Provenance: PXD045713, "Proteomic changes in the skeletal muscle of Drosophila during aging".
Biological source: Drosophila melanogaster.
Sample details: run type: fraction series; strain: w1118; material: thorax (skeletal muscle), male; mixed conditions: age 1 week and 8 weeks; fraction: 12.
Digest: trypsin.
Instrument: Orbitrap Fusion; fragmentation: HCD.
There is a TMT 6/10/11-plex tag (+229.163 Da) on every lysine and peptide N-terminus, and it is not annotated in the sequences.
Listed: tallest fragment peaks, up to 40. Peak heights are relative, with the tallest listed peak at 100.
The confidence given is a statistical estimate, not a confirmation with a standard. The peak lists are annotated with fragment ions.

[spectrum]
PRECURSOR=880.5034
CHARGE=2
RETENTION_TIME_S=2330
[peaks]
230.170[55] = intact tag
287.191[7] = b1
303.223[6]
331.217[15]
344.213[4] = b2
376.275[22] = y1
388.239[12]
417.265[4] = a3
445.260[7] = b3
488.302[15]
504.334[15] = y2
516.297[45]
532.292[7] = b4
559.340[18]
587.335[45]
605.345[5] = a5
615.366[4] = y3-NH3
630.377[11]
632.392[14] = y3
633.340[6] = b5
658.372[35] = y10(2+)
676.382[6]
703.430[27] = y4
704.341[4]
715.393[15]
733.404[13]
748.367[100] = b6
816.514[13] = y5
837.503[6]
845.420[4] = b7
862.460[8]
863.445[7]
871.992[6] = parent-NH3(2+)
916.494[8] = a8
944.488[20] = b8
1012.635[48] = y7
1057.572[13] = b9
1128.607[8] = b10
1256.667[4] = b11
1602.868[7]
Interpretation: GGTSTDPVIAQQK (0.99)
PTMs: only the fixed ones
Elemental formula: C70[13C]8H132N18[15N]2O25
Monoisotopic mass: 1758.9882 Da
Share of listed intensity explained: 65%
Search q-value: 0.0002
Source protein: ADP-ribosylation factor GTPase activating protein 3, isoform H (ArfGAP3, A8JNX0)
Residues: 440-452
Taxon: Drosophila melanogaster
Residues whose order the peaks leave open: none